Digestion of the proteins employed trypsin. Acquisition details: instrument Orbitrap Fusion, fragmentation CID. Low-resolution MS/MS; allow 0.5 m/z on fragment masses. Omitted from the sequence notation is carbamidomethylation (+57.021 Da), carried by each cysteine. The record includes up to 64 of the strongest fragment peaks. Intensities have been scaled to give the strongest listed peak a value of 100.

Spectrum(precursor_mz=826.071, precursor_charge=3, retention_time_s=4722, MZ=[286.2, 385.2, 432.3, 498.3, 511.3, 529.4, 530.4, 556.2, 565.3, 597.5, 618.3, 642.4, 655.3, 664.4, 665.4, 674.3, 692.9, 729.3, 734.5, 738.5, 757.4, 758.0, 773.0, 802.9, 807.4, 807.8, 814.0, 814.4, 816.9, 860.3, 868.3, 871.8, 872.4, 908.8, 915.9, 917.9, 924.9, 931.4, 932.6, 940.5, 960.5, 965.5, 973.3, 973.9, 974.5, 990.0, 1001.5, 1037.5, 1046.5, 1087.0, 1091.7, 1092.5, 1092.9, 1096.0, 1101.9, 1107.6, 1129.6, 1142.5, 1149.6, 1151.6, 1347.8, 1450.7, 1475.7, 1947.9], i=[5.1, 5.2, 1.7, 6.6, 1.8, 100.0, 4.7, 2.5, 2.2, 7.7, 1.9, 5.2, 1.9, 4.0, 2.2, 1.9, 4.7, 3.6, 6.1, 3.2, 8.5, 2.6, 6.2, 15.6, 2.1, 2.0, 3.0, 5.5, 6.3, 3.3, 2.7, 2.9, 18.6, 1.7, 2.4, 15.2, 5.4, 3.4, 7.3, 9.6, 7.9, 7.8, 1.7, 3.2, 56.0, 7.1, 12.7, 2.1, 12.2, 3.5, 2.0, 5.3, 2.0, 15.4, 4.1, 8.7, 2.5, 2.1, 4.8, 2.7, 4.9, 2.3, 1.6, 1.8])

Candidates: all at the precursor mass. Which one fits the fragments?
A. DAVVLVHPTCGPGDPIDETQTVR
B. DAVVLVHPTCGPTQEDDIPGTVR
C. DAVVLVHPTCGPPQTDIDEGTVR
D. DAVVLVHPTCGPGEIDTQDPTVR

Chosen: B (DAVVLVHPTCGPTQEDDIPGTVR).

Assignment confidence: high
Peak labels: 432.3 is y_4, 529.4 is y_5 +P, 642.4 is y_6 +I, 757.4 is y_7 +D, 1001.5 is y_9 +ED, 1129.6 is y_10 +Q, 565.3 is y_10^2, 664.4 is y_12^2 +PT, 692.9 is y_13^2 +G, 773.0 is y_14^2 +C, 940.5 is y_17^2 +HPT, 990.0 is y_18^2 +V, 1046.5 is y_19^2 +L, 1096.0 is y_20^2 +V, 286.2 is b_3 +DAV, 385.2 is b_4 +V, 498.3 is b_5 +L, 597.5 is b_6 +V, 734.5 is b_7 +H, 932.6 is b_9 +PT, 1092.5 is b_10 +C, 1149.6 is b_11 +G, 1347.8 is b_13 +PT, 1475.7 is b_14 +Q, 738.5 is b_14^2, 802.9 is b_15^2 +E, 860.3 is b_16^2 +D, 917.9 is b_17^2 +D, 1947.9 is b_18 +I, 974.5 is b_18^2, 1151.6 is b_22^2, 1087.0 is y_20-H2O^2, 965.5 is b_18-H2O^2, 530.4 is y_5 isotope